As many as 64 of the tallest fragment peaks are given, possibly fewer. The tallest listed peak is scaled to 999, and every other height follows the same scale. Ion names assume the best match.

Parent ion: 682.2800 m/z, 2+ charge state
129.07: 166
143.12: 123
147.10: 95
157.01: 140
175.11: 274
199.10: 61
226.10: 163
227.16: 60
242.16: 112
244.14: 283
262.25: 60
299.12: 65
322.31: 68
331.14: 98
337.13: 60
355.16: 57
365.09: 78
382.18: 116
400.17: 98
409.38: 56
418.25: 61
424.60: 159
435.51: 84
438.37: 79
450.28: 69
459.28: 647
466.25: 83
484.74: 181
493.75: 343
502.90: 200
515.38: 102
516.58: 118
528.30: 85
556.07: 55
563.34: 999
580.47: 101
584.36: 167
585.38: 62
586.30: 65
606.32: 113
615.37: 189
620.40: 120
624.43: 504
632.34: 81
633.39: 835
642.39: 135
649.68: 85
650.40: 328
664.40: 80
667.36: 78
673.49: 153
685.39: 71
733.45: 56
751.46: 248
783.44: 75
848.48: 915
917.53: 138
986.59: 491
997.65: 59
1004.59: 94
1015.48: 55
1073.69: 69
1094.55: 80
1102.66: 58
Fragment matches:
a2 147.10
b2-H2O 157.01
b2 or y1 175.11
b3-H2O 244.14
b3 262.25
y2 322.31
b4-H2O 331.14
y3 409.38
b5-H3PO4 418.25
y9-H3PO4 2+ 459.28
y4 466.25
y10-H3PO4 2+ 502.90
b6-H3PO4 515.38
y5 563.34
y11-H2O 2+ 586.30
y6-H2O 632.34
precursor-H3PO4 2+ 633.39
y6 650.40
precursor-H2O 2+ 673.49
y7-H2O 733.45
y7 751.46
b8-H2O 783.44
y8 848.48
y9-H3PO4 917.53
y10-H3PO4 1004.59
y9 1015.48
Top candidate: SSSSS(ph)PTSPGSFR
Chance of being right: 0.95
PTMs: phosphorylation on S5
Calculated monoisotopic mass: 1362.5453 Da
Bonds covered: 9 of 12
Source protein: Serine/threonine-protein kinase DCLK2 (DCLK2, Q8N568)
Protein's organism: Homo sapiens
Residues whose order the peaks leave open: F12-R13

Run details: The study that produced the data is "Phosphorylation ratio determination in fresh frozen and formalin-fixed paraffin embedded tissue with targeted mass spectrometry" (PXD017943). Origin (species): Homo sapiens. The sample: material: fresh frozen brain tissue; clinical group: glioblastoma multiforme. Instrument of acquisition: Orbitrap Fusion Lumos. Fragment tolerance: 0.5 m/z.